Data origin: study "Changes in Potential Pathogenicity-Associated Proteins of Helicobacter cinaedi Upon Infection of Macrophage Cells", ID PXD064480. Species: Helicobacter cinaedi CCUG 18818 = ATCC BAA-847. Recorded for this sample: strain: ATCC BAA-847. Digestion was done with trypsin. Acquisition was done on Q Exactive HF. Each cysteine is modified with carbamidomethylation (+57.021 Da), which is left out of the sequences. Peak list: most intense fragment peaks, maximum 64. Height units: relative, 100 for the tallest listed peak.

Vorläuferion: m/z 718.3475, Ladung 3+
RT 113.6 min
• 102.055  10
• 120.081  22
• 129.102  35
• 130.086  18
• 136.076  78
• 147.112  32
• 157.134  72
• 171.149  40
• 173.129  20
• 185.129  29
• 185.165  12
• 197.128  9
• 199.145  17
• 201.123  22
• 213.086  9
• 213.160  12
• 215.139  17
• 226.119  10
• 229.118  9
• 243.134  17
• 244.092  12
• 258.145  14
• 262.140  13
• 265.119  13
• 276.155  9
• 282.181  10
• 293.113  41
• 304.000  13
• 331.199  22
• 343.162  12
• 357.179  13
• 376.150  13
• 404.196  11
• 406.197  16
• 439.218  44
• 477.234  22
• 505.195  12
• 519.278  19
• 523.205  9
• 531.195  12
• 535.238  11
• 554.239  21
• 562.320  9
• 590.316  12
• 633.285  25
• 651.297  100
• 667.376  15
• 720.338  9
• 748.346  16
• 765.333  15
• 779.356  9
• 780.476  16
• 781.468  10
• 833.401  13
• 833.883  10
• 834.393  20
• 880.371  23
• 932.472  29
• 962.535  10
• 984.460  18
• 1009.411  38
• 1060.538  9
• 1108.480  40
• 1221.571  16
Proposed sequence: AIYEIENVLVEDNPN[Deamidated]YEK
Confidence in the match: 99%
Modified residues: deamidation on N15
Formula: C96H145N21O35
Intensity explained: 73%
Cleavages seen: 14 of 17
From protein: DNA-directed RNA polymerase subunit alpha (rpoA, A0AAI8QGM9)
Measured neutral mass: 2152.021 Da
Residues whose order the peaks leave open: A1-I2, Y3-E4, E6-N7
Matched peaks:
| m/z | ion |
|---|---|
| 102.055 | immonium E |
| 129.102 | y1-H2O |
| 130.086 | y1-NH3 |
| 136.076 | immonium Y |
| 147.112 | y1 |
| 157.134 | a2 |
| 185.129 | b2 |
| 185.165 | VL-CO internal |
| 201.123 | VE-CO internal |
| 213.086 | PN[Deamidated] internal |
| 213.160 | VL internal |
| 215.139 | EI-CO internal |
| 229.118 | VE internal |
| 243.134 | EI internal |
| 244.092 | EN internal |
| 258.145 | y2-H2O |
| 265.119 | YE-CO internal |
| 276.155 | y2 |
| 293.113 | YE internal |
| 343.162 | ENV internal |
| 357.179 | IEN internal |
| 376.150 | PN[Deamidated]Y internal |
| 406.197 | IYE internal |
| 439.218 | y3 |
| 477.234 | b4 |
| 505.195 | PN[Deamidated]YE internal |
| 519.278 | IYEI internal |
| 535.238 | YEIE internal |
| 554.239 | y4 |
| 562.320 | a5 |
| 590.316 | b5 |
| 633.285 | y5-H2O |
| 651.297 | y5 |
| 765.333 | y6 |
| 833.401 | b7 |
| 880.371 | y7 |
| 932.472 | b8 |
| 1009.411 | y8 |
| 1108.480 | y9 |
| 1221.571 | y10 |